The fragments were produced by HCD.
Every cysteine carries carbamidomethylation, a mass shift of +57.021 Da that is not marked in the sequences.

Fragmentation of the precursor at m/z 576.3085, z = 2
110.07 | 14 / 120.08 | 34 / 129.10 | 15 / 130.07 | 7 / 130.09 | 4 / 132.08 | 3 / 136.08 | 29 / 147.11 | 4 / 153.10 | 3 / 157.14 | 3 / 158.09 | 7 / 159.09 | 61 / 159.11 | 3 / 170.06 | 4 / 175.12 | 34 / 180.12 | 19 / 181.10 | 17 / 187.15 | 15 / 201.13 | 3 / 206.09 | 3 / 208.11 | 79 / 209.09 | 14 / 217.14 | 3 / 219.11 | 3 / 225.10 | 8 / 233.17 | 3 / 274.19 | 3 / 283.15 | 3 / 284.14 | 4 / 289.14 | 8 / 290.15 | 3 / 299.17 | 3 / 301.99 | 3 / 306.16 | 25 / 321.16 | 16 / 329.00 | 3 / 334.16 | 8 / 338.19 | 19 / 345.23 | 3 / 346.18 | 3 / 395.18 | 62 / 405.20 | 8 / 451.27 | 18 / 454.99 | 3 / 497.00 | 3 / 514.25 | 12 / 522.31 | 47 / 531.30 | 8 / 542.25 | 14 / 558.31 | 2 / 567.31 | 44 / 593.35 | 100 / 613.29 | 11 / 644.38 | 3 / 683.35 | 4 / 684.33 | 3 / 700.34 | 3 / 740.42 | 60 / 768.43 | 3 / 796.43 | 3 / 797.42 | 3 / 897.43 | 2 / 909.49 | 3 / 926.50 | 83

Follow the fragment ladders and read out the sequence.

With m/z 576.3085 and charge 2+, the precursor has a neutral mass of 1150.602 Da.

y series read C-terminus first; origin at water plus a proton (19.018):
y1 175.12: +156.10 = R
y2 338.19: +163.07 = Y
y3 451.27: +113.08 = L/I
y4 522.31: +71.04 = A
y5 593.35: +71.04 = A
y6 740.42: +147.07 = F
y7 926.50: +186.08 = W
What is left from the last y ion to MH+: 225.11 = a gap, perhaps P + Q

These singly charged ions give only part of the sequence: <225.11>WFAALYR. Mass does not tell L from I, so L stands for either.

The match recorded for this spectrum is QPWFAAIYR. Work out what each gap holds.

The gap of 225.11 is QP, calculated 225.111.
Calculated mass 1150.592 Da; observed 1150.602 Da.

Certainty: firm, 99%
Matched peaks:
- Imm-F, 120.08
- Imm-Y, 136.08
- y1-NH3, 158.09
- Imm-W, 159.09
- y1, 175.12
- b2-H2O, 208.11
- b2-NH3, 209.09
- int FA, 219.11
- int PW, 284.14
- int FAA, 290.15
- int WF-CO, 306.16
- y2-NH3, 321.16
- int WF, 334.16
- y2, 338.19
- b3-NH3, 395.18
- int WFA, 405.20
- y3, 451.27
- y4, 522.31
- b4-NH3, 542.25
- parent-H2O++, 567.31
- y5, 593.35
- b5-NH3, 613.29
- b6-NH3, 684.33
- y6, 740.42
- b7-H2O, 796.43
- y7, 926.50